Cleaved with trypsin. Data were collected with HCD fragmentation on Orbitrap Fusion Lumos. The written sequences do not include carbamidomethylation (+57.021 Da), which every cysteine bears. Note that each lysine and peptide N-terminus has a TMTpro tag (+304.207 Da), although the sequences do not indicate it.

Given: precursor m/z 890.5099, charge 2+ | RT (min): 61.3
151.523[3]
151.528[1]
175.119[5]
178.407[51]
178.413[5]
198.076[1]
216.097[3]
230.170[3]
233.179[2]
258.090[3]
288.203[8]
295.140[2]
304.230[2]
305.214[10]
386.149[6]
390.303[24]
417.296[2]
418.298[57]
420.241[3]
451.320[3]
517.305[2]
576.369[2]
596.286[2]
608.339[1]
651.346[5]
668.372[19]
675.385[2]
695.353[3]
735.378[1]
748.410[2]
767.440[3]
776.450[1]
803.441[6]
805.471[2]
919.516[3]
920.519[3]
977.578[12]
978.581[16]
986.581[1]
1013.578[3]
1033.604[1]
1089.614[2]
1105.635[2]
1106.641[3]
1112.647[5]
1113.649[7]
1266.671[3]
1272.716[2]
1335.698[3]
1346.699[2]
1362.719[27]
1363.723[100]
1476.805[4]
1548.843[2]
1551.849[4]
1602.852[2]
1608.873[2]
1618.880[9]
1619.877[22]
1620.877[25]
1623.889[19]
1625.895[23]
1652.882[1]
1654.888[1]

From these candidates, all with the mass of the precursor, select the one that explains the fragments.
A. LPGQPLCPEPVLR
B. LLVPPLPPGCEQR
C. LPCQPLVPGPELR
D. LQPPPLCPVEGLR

Answer: C
b and y ions matched to peaks: 4 for A, 3 for B, 12 for C and 4 for D.

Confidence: 0.99
Explained peaks:
  175.119 y1
  288.203 y2
  305.214 cleaved tag
  386.149 internal PCQ
  390.303 a1
  418.298 b1
  596.286 internal PCQPL
  651.346 y6-NH3
  668.372 y6
  675.385 b3
  695.353 internal PCQPLV
  767.440 y7
  803.441 b4
  977.578 y9
  1013.578 b6
  1105.635 y10
  1112.647 b7
  1362.719 y12